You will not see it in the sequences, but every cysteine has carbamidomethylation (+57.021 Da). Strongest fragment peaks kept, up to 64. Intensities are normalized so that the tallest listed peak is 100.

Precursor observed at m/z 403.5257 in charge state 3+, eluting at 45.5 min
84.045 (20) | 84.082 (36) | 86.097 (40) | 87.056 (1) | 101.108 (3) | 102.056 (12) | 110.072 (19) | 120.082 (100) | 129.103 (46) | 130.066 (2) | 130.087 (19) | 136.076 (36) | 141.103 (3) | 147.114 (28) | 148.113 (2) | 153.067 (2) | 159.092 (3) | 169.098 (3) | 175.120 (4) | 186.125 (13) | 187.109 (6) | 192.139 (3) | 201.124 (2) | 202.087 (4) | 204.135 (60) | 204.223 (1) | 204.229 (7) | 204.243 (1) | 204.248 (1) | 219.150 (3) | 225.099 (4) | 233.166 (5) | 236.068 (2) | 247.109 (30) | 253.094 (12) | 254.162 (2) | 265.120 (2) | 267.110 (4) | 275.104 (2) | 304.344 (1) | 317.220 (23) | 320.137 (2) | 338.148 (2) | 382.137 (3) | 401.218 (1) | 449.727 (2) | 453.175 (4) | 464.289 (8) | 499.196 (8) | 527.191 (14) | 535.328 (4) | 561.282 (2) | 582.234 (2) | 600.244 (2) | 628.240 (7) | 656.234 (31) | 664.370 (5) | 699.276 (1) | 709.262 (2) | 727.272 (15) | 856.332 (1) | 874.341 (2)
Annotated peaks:
- imm. E-H2O, 84.045
- imm. K-NH3, 84.082
- imm. L/I, 86.097
- imm. K, 101.108
- a1, 102.056
- imm. H, 110.072
- imm. F, 120.082
- y1-H2O, 129.103
- y1-NH3, 130.087
- imm. Y, 136.076
- y1, 147.114
- y2-H2O, 186.125
- y2-NH3, 187.109
- y2, 204.135
- int. DH-CO, 225.099
- int. DH, 253.094
- a2, 265.120
- int. HE, 267.110
- b2-H2O, 275.104
- y3, 317.220
- int. HEA-H2O, 320.137
- int. HEA, 338.148
- int. DHE, 382.137
- y7²⁺, 401.218
- y8-H2O²⁺, 449.727
- int. DHEA, 453.175
- y4, 464.289
- b4-H2O, 527.191
- y5, 535.328
- b5-H2O, 656.234
- y6, 664.370
- b6-H2O, 727.272
- b7-H2O, 874.341
Top hit: EYDHEAFLGK
Chance of being right: 0.99
PTMs: none
Monoisotopic mass: 1207.5510 Da
Error: +3.6 ppm
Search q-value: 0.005
Observed mass: 1207.555 Da

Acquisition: Digested with trypsin. Measurements were performed with Q Exactive as the instrument.